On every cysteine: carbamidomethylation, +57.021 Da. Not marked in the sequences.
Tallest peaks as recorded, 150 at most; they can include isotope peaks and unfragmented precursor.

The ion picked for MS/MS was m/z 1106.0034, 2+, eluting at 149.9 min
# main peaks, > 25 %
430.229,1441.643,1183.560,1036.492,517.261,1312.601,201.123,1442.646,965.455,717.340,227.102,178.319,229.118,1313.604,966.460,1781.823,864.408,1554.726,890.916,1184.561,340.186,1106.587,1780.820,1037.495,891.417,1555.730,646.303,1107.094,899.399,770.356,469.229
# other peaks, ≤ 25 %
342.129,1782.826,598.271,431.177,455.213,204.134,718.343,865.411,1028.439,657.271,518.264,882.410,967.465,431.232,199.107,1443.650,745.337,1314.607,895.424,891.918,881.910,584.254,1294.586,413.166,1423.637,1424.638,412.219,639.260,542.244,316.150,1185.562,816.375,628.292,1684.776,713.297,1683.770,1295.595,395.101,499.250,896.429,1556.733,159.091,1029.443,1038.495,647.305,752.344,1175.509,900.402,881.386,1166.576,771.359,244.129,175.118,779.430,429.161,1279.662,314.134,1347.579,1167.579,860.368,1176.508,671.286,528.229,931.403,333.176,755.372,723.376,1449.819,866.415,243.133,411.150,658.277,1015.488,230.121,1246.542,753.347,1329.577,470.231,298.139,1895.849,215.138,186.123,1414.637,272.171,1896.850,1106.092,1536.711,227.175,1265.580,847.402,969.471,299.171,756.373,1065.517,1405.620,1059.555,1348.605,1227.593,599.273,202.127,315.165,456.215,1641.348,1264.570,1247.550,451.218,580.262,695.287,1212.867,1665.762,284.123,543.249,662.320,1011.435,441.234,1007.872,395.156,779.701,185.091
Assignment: DLSDPELEEFATFAESPEGK (0.99)
Mods: none
Calculated mass: 2209.9903 Da
Error: +0.9 ppm
Backbone bonds with an ion: 17 of 19
Order not shown by the fragments: D1-L2, G19-K20
Fragment ions: 185.091 int SP, 186.123 y2-H2O, 199.107 int PE-CO, 201.123 a2, 202.127 a2 isotope, 204.134 y2, 215.138 int EL-CO, 227.102 int PE, 229.118 b2, 230.121 b2 isotope, 243.133 int EL, 284.123 int PEG, 298.139 b3-H2O, 314.134 int ESP, 315.165 y3-H2O, 316.150 b3, 333.176 y3, 340.186 int PEL, 342.129 int DPE, 412.219 y4-H2O, 413.166 b4-H2O, 429.161 int SDPE, 430.229 y4, 431.177 b4, 431.232 y4 isotope, 455.213 int DPEL, 456.215 int DPEL isotope, 469.229 int PELE, 470.231 int PELE isotope, 499.250 y5-H2O, 517.261 y5, 518.264 y5 isotope, 528.229 b5, 598.271 int PELEE, 599.273 int PELEE isotope, 628.292 y6-H2O, 639.260 b6-H2O, 646.303 y6, 647.305 y6 isotope, 657.271 b6, 658.277 b6 isotope, 717.340 y7, 718.343 y7 isotope, 745.337 int PELEEF, 752.344 b7-H2O, 753.347 b7-H2O isotope, 770.356 b7, 771.359 b7 isotope, 864.408 y8, 865.411 y8 isotope, 866.415 y8 2nd isotope, 881.386 b8-H2O, 881.910 y16-H2O++, 882.410 y16-NH3++, 890.916 y16++, 891.417 y16++ isotope, 891.918 y16++ 2nd isotope, 899.399 b8, 900.402 b8 isotope, 965.455 y9, 966.460 y9 isotope, 967.465 y9 2nd isotope, 1028.439 b9, 1029.443 b9 isotope, 1036.492 y10, 1037.495 y10 isotope, 1038.495 y10 2nd isotope, 1175.509 b10, 1176.508 b10 isotope, 1183.560 y11, 1184.561 y11 isotope, 1185.562 y11 2nd isotope, 1246.542 b11, 1247.550 b11 isotope, 1294.586 y12-H2O, 1295.595 y12-H2O isotope, 1312.601 y12, 1313.604 y12 isotope, 1314.607 y12 2nd isotope, 1329.577 b12-H2O, 1423.637 y13-H2O, 1424.638 y13-H2O isotope, 1441.643 y13, 1442.646 y13 isotope, 1443.650 y13 2nd isotope, 1536.711 y14-H2O, 1554.726 y14, 1555.730 y14 isotope, 1556.733 y14 2nd isotope, 1665.762 y15-H2O, 1683.770 y15, 1684.776 y15 isotope, 1780.820 y16, 1781.823 y16 isotope, 1782.826 y16 2nd isotope, 1895.849 y17, 1896.850 y17 isotope

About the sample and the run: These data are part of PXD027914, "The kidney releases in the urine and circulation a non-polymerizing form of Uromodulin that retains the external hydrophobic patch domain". The sample: organism: Homo sapiens; method: Orbitrap Fusion Lumos, trypsin digest, EThcD. The protein sample was treated with trypsin for digestion. Tandem mass spectra were obtained by HCD.